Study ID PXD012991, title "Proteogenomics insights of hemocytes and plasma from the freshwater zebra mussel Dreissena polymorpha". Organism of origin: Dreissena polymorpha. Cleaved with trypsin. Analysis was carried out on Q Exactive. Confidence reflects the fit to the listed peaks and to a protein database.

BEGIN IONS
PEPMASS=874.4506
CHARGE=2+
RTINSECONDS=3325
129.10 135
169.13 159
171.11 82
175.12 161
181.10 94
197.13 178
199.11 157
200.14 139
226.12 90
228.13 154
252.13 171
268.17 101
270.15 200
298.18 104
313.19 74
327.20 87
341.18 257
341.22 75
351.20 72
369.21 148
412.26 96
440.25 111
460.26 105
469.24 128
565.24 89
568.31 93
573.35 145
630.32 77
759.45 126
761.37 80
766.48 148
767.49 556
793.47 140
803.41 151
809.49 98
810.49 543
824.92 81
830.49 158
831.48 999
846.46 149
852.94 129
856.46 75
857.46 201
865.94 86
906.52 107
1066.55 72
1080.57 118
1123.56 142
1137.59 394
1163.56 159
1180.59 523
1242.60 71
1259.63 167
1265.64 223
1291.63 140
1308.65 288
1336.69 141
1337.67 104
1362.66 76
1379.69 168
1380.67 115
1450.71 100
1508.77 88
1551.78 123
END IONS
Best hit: VPTAAQGGC(+57.02)FSVLNK(+43.01)R
Estimated confidence: 0.90
Modifications: carbamidomethylation on C9 and carbamylation on K15 | Calculated mass: 1746.8835 Da | Precursor mass error: +1.8 ppm | Matched intensity: 41% | Taxon: Dreissena polymorpha | Order not fixed by the main ion series: S11-V12, N14-K15
Assigned peaks: y10 = 1180.59, y11 = 1308.65, int(PTAA) = 341.18, int(PTA) = 270.15, b2 = 197.13, int(PTA-H2O) = 252.13, y12 = 1379.69, y1 = 175.12, a2 = 169.13, y10-NH3 = 1163.56, b4 = 369.21, y4 = 573.35, y9 = 1123.56, y11-NH3 = 1291.63, y6 = 759.45, y14 = 1551.78, b5 = 440.25, y7 = 906.52, y3 = 460.26, b3 = 298.18, y13 = 1450.71, a5 = 412.26, b6 = 568.31, int(VLN) = 327.20, precursor-NH3 2+ = 865.94, y15 2+ = 824.92, y12-NH3 = 1362.66, a4 = 341.22, b4-H2O = 351.20, y8 = 1066.55